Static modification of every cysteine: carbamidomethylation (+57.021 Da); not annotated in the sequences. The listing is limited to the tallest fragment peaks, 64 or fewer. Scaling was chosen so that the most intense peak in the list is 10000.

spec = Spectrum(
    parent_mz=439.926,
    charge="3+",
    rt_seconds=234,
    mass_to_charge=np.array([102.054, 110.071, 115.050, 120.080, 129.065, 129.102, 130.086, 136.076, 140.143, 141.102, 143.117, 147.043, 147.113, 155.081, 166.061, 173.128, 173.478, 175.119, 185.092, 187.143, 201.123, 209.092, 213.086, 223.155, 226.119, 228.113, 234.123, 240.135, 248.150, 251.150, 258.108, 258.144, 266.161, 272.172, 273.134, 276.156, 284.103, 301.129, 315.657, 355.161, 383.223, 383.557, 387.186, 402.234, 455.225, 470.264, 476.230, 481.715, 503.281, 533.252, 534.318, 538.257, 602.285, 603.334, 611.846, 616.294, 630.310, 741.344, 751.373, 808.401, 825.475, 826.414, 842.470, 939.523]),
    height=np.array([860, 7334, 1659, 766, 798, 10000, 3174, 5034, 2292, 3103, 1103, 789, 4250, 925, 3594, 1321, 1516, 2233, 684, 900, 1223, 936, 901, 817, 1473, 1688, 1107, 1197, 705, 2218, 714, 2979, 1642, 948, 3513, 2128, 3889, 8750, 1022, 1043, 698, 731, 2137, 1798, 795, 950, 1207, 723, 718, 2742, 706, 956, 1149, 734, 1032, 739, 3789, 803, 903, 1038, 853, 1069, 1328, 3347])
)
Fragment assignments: y(1) +K at 147.113 | y(2) +E at 276.156 | y(4) +VQ at 503.281 | y(6) +PK[GG] at 842.470 | y(7) +P at 939.523 | y(7)^2+ at 470.264 | y(8)^2+ +K at 534.318 | y(9)^3+ +H at 402.234 | b(2) +LH at 251.150 | y(1)-H2O at 129.102 | y(1)-NH3 at 130.086 | y(2)-H2O at 258.144 | y(3)-NH3 at 387.186 | a(2) at 223.155 | imm E at 102.054 | imm H at 110.071
Peptide candidates:
- LHKPPK[GG]VQEK (prob. 99%)
Intensity explained: 37% | Bond coverage: 7 of 9 | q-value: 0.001 | Protein's organism: Mus musculus

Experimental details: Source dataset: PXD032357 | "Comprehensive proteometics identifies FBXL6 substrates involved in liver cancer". The sample was prepared from Mus musculus. Sample conditions: material: liver tissue; health: hepatocellular carcinoma. Proteins were proteolysed with trypsin. Acquired on Orbitrap Fusion with HCD.